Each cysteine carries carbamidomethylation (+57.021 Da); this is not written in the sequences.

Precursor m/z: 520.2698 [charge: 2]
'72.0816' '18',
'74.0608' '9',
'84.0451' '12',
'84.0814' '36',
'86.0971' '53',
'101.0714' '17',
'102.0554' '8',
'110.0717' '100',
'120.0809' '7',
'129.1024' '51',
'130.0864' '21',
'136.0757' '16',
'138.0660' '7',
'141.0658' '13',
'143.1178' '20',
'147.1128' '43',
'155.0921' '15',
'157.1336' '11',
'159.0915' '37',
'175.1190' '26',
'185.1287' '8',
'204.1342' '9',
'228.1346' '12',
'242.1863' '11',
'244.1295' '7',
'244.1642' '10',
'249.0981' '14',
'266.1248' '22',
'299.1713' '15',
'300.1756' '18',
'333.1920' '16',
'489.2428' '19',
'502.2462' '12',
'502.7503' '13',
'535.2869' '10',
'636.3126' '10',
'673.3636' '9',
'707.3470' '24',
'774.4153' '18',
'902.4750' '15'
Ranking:
#1 HQLEQAWK (prob. 99%)
Modified residues: none; Chemical formula: C47H70N14O13; Calculated monoisotopic mass: 1038.5247 Da; Intensity explained: 63%; Bonds covered: 5 of 7; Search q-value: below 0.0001; Precursor neutral mass: 1038.525 Da
Peak labels:
'72.0816' '18' = unknown,
'74.0608' '9' = unknown,
'84.0451' '12' = E-H2O immonium,
'84.0814' '36' = K-NH3 immonium,
'86.0971' '53' = L/I immonium,
'101.0714' '17' = Q immonium,
'102.0554' '8' = E immonium,
'110.0717' '100' = H immonium,
'120.0809' '7' = unknown,
'129.1024' '51' = y1-H2O,
'130.0864' '21' = y1-NH3,
'136.0757' '16' = unknown,
'138.0660' '7' = unknown,
'141.0658' '13' = unknown,
'143.1178' '20' = unknown,
'147.1128' '43' = y1,
'155.0921' '15' = unknown,
'157.1336' '11' = unknown,
'159.0915' '37' = W immonium,
'175.1190' '26' = unknown,
'185.1287' '8' = unknown,
'204.1342' '9' = unknown,
'228.1346' '12' = unknown,
'242.1863' '11' = unknown,
'244.1295' '7' = unknown,
'244.1642' '10' = unknown,
'249.0981' '14' = b2-NH3,
'266.1248' '22' = b2,
'299.1713' '15' = unknown,
'300.1756' '18' = unknown,
'333.1920' '16' = y2,
'489.2428' '19' = unknown,
'502.2462' '12' = unknown,
'502.7503' '13' = unknown,
'535.2869' '10' = unknown,
'636.3126' '10' = b5,
'673.3636' '9' = unknown,
'707.3470' '24' = b6,
'774.4153' '18' = y6,
'902.4750' '15' = y7

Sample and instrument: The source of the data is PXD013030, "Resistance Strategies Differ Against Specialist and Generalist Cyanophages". Sample conditions: organism: Synechococcus; treatment: cyanophage infection. Digestion: trypsin. The mass spectrometer used was Q Exactive, with HCD as the fragmentation method.